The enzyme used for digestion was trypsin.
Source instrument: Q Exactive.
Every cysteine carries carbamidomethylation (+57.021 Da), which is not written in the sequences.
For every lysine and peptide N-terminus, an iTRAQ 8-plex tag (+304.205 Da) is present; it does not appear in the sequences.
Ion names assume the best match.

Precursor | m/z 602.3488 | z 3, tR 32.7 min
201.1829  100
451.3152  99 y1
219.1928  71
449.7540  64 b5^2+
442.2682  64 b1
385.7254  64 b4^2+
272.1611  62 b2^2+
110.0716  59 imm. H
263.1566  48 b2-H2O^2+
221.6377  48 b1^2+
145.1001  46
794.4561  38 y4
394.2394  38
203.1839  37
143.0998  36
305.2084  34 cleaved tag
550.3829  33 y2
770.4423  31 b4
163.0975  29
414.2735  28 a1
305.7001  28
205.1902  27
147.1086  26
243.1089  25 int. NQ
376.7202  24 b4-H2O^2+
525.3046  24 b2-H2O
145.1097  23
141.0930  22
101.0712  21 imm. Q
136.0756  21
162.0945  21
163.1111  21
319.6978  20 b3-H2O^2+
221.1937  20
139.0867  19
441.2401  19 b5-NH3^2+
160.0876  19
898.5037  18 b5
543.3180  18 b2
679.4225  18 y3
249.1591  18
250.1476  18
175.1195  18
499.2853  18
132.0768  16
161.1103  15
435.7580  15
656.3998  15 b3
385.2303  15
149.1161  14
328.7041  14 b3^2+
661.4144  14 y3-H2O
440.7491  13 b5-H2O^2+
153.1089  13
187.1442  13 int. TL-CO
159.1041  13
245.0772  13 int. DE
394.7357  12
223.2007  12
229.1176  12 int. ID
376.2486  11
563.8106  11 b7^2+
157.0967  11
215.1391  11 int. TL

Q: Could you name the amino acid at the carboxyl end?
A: K (lysine).

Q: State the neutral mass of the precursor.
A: By the relation M = (m/z − 1.00728) × 3, M is 1804.025 Da.

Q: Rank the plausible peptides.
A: HTLNQIDEVK [99%]